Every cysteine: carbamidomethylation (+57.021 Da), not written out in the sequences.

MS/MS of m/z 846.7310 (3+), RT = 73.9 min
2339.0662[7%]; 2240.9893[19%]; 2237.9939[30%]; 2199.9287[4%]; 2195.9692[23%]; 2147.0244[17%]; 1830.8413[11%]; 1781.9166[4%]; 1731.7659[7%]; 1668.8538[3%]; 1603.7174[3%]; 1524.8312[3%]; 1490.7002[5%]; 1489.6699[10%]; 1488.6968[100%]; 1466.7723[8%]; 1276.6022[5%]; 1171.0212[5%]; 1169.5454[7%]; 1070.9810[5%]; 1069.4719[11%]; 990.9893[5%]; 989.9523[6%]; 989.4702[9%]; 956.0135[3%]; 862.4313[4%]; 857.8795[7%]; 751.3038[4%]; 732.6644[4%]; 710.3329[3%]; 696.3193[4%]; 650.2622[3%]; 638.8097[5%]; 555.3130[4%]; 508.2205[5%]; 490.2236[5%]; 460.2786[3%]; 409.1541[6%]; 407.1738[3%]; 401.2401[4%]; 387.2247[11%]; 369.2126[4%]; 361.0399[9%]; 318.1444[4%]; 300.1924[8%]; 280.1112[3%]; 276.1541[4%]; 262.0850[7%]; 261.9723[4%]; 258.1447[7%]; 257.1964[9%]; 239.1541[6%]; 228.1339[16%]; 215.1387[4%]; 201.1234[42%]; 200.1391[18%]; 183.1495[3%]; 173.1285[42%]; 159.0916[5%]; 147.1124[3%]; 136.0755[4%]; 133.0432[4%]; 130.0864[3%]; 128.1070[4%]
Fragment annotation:
- 130.0864: y1-NH3
- 133.0432: imm(C(cam))
- 147.1124: y1
- 173.1285: a2
- 200.1391: VQ-CO internal
- 201.1234: b2
- 228.1339: VQ internal
- 258.1447: y2-H2O
- 262.0850: TC internal
- 276.1541: y2
- 300.1924: b3
- 401.2401: b4
- 407.1738: CFV internal
- 409.1541: TCF internal
- 460.2786: y4
- 508.2205: VTCF internal
- 638.8097: y11++
- 696.3193: y12++
- 857.8795: y15-NH3++
- 862.4313: y7
- 989.4702: y17++
- 1069.4719: y18++
- 1169.5454: y20++
- 1276.6022: y11
- 1488.6968: y13
- 1603.7174: y14
- 1731.7659: y15
- 1830.8413: y16
Proposed sequence: SLVTCFVQDPN(deam)GKNDLCEALEK
Confidence in the match: 98%
Calculated mass: 2537.1778 Da; Precursor error: -2.6 ppm; Explained intensity: 58%; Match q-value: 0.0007; Order taken from the database: S1-L2, G12-D15, L16-E18, A19-L20

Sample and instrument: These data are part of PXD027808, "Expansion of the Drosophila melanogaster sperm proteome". The sample under study is from Drosophila melanogaster. The sample: strain: w1118; material: sperm from seminal vesicles; time: 7 days old; medium: cornmeal medium. Proteolysis: trypsin. Measurements were performed with Q Exactive as the instrument.